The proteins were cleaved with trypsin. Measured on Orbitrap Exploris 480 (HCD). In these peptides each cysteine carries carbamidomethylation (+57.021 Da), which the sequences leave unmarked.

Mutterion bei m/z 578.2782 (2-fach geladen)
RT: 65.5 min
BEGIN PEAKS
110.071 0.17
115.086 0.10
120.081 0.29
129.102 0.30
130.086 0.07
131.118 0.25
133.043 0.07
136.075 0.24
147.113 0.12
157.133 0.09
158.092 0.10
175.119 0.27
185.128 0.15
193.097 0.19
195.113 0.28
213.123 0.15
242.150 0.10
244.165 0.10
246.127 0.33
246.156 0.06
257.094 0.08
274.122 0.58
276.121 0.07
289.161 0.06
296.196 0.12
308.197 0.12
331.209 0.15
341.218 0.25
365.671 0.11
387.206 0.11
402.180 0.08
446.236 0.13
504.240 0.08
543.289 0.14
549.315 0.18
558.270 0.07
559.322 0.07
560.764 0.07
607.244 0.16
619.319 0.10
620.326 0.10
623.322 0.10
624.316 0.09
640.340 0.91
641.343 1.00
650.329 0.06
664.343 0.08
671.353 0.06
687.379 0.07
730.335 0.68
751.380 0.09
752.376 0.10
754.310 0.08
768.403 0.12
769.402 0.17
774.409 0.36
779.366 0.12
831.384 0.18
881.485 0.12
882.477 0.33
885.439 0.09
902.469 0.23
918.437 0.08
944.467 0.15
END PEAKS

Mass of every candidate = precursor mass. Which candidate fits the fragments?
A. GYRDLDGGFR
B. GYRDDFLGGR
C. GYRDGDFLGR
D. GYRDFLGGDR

Candidate B: GYRDDFLGGR. How many b and y ions does each candidate match? 3 for A, 7 for B, 3 for C and 4 for D.

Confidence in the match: confident, 99%
Explained peaks:
y1: 175.119
y3: 289.161
y5: 549.315
y6: 664.343
y7: 779.366
b5: 607.244
b6: 754.310
y1-NH3: 158.092
y8-NH3: 918.437
a2: 193.097
immonium F: 120.081
immonium Y: 136.075
Likely also present: ICLQPPPSSR (2+), giving b2 274.122, b3 387.206, y4 446.236, y5 543.289, y6 640.340, y7 768.403, y8 881.485